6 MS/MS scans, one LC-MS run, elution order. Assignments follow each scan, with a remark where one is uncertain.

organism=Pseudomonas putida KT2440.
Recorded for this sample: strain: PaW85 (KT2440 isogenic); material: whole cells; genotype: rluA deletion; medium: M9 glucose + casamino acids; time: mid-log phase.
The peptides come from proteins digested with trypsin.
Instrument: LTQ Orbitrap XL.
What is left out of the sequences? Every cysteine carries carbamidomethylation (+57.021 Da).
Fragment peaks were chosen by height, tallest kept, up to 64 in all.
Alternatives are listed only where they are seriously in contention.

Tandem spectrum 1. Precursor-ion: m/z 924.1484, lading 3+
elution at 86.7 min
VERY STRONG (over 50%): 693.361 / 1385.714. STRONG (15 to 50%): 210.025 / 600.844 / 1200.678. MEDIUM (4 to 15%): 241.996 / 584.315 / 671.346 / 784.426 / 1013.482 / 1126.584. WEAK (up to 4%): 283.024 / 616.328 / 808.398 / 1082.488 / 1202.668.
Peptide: no peptide assigned
Neutral mass: 2769.423 Da

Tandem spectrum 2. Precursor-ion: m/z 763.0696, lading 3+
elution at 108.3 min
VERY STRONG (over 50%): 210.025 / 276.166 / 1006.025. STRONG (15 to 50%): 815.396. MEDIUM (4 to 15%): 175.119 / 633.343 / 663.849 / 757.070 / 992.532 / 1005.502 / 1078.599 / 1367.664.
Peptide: FLEALRTEQNIRPQGQETR at M+1 (prob. 60%)
Neutral mass: 2286.187 Da (M+1 peak)
Interpreted peaks:
mz,ion
175.119,y1
276.166,y2
663.849,y11^2+
757.070,precursor-NH3^3+
815.396,y7
1006.025,b17^2+

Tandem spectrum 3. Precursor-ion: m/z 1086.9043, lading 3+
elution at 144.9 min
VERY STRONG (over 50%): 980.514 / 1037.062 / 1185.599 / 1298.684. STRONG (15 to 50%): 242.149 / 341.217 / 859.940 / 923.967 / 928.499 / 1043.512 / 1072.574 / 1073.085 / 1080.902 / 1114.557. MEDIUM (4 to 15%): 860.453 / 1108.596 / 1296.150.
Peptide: LQVIVDHALKGEHYDQLIAADNAAGNQVVR at M+1 (prob. 75%) / IQVIVDHALKGEHYDQLIAADNAAGNQVVR at M+1 (prob. 15%)
I/L variants: identical fragment masses.
Neutral mass: 3257.691 Da (M+1 peak)
Interpreted peaks (first sequence):
mz,ion
242.149,b2
341.217,b3
859.940,b15^2+
923.967,b16^2+
928.499,y9
980.514,b17^2+
1037.062,b18^2+
1043.512,y10
1072.574,b19^2+
1073.085,b19^2+ iso1
1080.902,precursor-NH3^3+
1114.557,y11
1185.599,y12
1298.684,y13

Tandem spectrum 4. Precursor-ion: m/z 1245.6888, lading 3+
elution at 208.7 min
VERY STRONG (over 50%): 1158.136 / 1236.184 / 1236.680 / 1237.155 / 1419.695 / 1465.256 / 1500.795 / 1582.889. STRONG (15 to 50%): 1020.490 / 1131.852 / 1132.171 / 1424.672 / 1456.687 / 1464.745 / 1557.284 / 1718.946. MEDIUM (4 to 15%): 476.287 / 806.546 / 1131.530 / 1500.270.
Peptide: LGKPIILAGGLSADNVGQAIAQVKPYAVDVSGGVEQAK at M+1 (prob. 55%)
Neutral mass: 3734.045 Da (M+1 peak)
Interpreted peaks:
mz,ion
806.546,b8
1419.695,y14
1464.745,y30^2+
1465.256,y30^2+ iso1
1500.270,y31^2+

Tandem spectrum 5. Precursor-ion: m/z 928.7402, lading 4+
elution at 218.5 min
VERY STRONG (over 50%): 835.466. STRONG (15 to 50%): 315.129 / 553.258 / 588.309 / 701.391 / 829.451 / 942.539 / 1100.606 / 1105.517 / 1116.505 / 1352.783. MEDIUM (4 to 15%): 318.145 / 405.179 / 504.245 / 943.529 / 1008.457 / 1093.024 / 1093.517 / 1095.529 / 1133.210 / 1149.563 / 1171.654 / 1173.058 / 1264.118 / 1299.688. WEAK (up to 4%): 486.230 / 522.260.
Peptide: ATSYVPGSIASITHKVDVNTLEQGAASALQLNEIGR at M+1 (prob. 55%)
Neutral mass: 3710.932 Da (M+1 peak)
Interpreted peaks:
mz,ion
315.129,EQG internal
405.179,b4-H2O
504.245,b5-H2O
522.260,b5
588.309,y5
701.391,y6
829.451,y7
942.539,y8
1100.606,y10
1171.654,y11
1299.688,y13

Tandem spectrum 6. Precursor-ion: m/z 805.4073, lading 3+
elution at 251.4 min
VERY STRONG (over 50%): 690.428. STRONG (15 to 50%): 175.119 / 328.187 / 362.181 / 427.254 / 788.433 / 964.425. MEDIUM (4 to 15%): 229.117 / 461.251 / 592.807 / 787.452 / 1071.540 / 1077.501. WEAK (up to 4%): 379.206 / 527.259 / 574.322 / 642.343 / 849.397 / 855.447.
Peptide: QPQTFYRAVADDFSAVDEIIK at M+1 (prob. 60%)
Neutral mass: 2413.200 Da (M+1 peak)
Interpreted peaks:
mz,ion
787.452,y7
849.397,b15^2+
1077.501,b19^2+